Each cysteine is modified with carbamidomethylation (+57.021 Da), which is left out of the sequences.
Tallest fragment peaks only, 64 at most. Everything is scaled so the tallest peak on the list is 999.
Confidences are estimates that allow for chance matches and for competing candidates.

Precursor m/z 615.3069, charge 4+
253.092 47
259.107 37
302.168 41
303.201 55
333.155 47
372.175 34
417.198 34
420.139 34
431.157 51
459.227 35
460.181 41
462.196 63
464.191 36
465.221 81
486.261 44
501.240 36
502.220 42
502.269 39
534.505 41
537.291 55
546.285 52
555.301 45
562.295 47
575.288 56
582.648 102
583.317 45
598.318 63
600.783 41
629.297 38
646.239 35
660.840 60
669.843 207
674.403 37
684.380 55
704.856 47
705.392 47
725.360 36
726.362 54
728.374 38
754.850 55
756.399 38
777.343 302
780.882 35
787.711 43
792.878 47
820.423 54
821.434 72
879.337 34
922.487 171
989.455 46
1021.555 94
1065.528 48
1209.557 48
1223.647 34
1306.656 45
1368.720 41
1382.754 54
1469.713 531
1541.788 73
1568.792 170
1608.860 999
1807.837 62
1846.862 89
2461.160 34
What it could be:
  M(+15.99)ASVGLSDIVMDTTVTHTTIHGR, confident, 99%
Modified residues: oxidation on M1
Calculated monoisotopic mass: 2457.1992 Da
Bonds covered: 11 of 22
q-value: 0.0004
From protein: Basement membrane-specific heparan sulfate proteoglycan core protein (Hspg2, Q05793)
Location: 702-724
Species: Mus musculus
Stretches of unproven order: M1-G5, S7-D8, T18-R23
Ion assignments: 684.380 [y6]; 821.434 [y7]; 922.487 [y8]; 1021.555 [y9]; 1223.647 [y11]; 669.843 [y12 2+]; 1469.713 [y13]; 1568.792 [y14]; 462.196 [b5]; 575.288 [b6]; 777.343 [b8]; 502.269 [y9-H2O 2+]; 660.840 [y12-H2O 2+]; 726.362 [y13-H2O 2+]; 598.318 [b7-CH4SO]; 417.198 [int DTTV]; 459.227 [int DIVM]

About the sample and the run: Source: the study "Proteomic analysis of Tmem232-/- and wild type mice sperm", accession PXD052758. This sample is of Mus musculus origin. Proteolytic enzyme: trypsin. The instrument was timsTOF Pro. Fragments with a clear isotope pattern were recalculated as singly charged ions.